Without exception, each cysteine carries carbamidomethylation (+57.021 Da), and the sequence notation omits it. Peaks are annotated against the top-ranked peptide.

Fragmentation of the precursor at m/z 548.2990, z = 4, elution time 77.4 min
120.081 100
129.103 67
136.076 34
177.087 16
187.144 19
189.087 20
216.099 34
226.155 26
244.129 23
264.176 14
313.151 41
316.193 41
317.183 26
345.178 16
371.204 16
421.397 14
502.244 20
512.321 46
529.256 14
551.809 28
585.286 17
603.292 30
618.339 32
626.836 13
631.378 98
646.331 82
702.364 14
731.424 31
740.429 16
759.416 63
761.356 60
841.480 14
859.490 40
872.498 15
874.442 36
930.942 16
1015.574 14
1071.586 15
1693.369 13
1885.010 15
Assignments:
y6+ 631.378
y6++ 316.193
y8+ 859.490
y10+ 1015.574
y11++ 551.809
b7+ 761.356
b8+ 874.442
y8-H2O+ 841.480
int(SGV) 244.129
int(TSGV) 345.178
int(PKTGK) 512.321
int(PRTGSF) 646.331
immonium F 120.081
Proposed sequence: DPRTGSFILTSGVIDPKTGKT
ID confidence: 90%
Modifications: none
Theoretical neutral mass: 2189.1692 Da
Mass error: -1.1 ppm
Matched intensity: 48%
Taxon: Trichoplusia ni
Measured neutral mass: 2189.167 Da
Residues the ladder does not order: D1-F7, L9-T10, G12-V13, I14-D15, P16-T21

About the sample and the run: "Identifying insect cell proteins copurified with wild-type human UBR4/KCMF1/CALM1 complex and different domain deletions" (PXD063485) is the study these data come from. Sample: Trichoplusia ni. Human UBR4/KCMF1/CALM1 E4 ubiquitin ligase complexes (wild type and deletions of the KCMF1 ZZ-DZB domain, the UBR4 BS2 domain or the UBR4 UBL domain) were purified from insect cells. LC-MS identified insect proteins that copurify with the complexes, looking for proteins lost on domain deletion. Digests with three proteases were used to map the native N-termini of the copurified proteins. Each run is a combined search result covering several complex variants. The sample: strain: High Five cells; material: purified recombinant human UBR4/KCMF1/CALM1 complex with copurified insect proteins; extract: HisTrap affinity and size-exclusion purification. Digestion of the proteins employed Asp-N. Mass spectrometer: Orbitrap Exploris 480. Fragmentation method: HCD.